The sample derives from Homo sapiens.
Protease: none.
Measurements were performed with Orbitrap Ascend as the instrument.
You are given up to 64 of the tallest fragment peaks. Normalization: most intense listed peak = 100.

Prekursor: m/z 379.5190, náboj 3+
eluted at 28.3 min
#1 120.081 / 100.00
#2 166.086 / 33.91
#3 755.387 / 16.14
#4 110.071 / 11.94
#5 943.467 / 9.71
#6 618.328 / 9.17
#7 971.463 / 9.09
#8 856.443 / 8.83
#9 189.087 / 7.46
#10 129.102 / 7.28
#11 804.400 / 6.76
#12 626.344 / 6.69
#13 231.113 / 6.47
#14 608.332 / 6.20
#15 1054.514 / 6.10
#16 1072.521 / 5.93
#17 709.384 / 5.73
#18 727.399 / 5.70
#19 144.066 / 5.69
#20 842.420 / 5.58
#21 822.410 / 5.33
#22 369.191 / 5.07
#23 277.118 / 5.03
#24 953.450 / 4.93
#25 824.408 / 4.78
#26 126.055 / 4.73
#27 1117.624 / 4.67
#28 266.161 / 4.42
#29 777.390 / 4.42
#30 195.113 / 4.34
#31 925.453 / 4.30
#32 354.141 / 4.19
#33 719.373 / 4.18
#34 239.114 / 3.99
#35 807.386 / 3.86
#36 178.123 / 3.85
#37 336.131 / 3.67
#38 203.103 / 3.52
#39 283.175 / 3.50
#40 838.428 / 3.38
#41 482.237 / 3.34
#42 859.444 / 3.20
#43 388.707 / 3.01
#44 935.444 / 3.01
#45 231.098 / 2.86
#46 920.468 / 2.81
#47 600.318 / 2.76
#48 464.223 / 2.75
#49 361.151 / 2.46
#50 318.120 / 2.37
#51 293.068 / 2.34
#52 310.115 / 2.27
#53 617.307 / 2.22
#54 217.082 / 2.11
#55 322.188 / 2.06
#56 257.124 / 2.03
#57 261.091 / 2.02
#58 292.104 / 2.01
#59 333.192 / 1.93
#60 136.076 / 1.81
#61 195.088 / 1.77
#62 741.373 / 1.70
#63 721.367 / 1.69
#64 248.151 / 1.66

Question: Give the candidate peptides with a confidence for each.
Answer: {"DTHKKMTEF": "firm"}

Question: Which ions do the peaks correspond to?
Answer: Imm-H 110.071 | Imm-F 120.081 | y1 166.086 | a2 189.087 | internal TE-CO 203.103 | b2 217.082 | internal TE 231.098 | internal TH 239.114 | internal HK 266.161 | y2-H2O 277.118 | b3-H2O 336.131 | b3 354.141 | b4-H2O 464.223 | b4 482.237 | b6 741.373 | b7-H2O 824.408 | b7 842.420 | y7 920.468 | a8 943.467 | b8-H2O 953.450 | b8 971.463